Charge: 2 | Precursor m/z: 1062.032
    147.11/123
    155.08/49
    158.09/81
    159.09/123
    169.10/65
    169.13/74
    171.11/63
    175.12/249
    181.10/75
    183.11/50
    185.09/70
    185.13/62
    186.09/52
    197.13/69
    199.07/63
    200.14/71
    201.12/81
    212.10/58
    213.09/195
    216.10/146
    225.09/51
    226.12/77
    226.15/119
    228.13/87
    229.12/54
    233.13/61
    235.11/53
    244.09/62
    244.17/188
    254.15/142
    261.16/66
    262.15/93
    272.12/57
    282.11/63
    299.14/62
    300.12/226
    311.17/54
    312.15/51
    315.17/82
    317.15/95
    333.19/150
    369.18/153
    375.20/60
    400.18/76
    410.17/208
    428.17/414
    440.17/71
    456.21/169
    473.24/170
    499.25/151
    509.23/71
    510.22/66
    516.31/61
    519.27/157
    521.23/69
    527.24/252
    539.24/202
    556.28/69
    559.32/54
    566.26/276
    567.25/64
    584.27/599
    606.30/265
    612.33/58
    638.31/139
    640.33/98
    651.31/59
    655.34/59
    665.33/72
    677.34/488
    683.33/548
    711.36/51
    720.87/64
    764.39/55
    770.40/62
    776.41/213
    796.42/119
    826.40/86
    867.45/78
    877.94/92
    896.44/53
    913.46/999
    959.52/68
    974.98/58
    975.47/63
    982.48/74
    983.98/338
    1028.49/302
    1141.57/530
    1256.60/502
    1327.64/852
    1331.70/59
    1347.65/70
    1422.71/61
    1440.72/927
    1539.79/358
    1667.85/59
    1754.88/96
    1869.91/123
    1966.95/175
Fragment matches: 158.09 y1-NH3, 159.09 immonium W, 171.11 internal-VA, 175.12 y1, 185.09 internal-PD-CO, 185.13 internal-LA, 200.14 internal-QV-CO, 201.12 internal-DL-CO, 213.09 internal-PD, 216.10 internal-SQ, 226.15 a2, 228.13 internal-QV, 229.12 internal-DL, 254.15 b2, 262.15 y2, 282.11 internal-PDS-H2O, 300.12 internal-PDS, 315.17 internal-SQV, 333.19 y3, 369.18 b3, 428.17 internal-PDSQ, 456.21 b4, 519.27 y4, 527.24 internal-PDSQV, 566.26 b5-H2O, 584.27 b5, 606.30 y5, 640.33 internal-PDSQVL, 655.34 a6, 665.33 b6-H2O, 677.34 y6, 683.33 b6, 720.87 y13++, 770.40 y14++, 776.41 y7, 796.42 b7, 867.45 b8, 877.94 y16++, 896.44 y8-NH3, 913.46 y8, 974.98 b18++, 975.47 y18-NH3++, 982.48 b9, 983.98 y18++, 1028.49 y9, 1141.57 y10, 1256.60 y11, 1327.64 y12, 1347.65 b12, 1422.71 y13-H2O, 1440.72 y13, 1539.79 y14, 1667.85 y15, 1754.88 y16, 1869.91 y17, 1966.95 y18
Peptide: [+57.0215]-VPDSQVLADLDHVASWASR [probable]
Elemental formula: C92H143N27O31; Theoretical neutral mass: 2122.0443 Da; Explained intensity: 77%; Protein match: Putative carboxymethylenebutenolidase (ysgA, Q8X8L4); Organism: Escherichia coli; Order not fixed by the main ion series: none

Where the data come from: Sample source (organism): Escherichia coli. Enzymatic digestion was performed using trypsin. Note that the data were acquired on Q Exactive with HCD fragmentation.